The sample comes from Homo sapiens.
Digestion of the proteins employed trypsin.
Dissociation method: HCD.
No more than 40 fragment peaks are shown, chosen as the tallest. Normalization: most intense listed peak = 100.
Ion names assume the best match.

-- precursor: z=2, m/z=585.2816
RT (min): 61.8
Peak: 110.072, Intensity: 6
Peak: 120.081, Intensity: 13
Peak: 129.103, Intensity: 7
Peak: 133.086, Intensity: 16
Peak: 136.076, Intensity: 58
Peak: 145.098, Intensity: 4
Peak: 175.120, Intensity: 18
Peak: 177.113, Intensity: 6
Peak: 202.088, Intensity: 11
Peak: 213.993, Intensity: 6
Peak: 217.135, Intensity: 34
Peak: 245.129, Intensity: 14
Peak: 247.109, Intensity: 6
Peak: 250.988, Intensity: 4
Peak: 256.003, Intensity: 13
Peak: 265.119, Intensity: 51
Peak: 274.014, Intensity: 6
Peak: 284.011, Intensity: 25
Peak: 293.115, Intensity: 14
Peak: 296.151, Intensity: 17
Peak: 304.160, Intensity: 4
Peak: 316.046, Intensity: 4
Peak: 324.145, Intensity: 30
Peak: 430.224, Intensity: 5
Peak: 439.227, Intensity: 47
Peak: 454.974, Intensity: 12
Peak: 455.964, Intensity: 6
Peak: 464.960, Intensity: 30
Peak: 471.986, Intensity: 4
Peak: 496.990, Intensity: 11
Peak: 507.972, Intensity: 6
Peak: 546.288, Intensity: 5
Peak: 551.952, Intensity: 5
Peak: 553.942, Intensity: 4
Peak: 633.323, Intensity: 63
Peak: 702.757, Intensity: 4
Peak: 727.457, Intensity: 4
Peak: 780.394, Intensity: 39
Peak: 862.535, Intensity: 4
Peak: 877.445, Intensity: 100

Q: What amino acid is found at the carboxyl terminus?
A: Arginine [R].

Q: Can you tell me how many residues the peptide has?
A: It contains 9 residues.

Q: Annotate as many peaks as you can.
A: 175.120 y1; 304.160 y2; 546.288 y4; 633.323 y5; 780.394 y6; 877.445 y7; 439.227 y7(2+); 293.115 b2; 430.224 y7-H2O(2+); 265.119 a2; 217.135 internal-PF-CO; 245.129 internal-PF; 120.081 imm F; 136.076 imm Y

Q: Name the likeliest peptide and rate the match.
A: YEPFSEIER
Confidence: confident, 99%

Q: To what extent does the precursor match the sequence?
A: Expected m/z 585.2773; deviation +7.3 ppm.

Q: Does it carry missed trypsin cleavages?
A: The peptide contains none.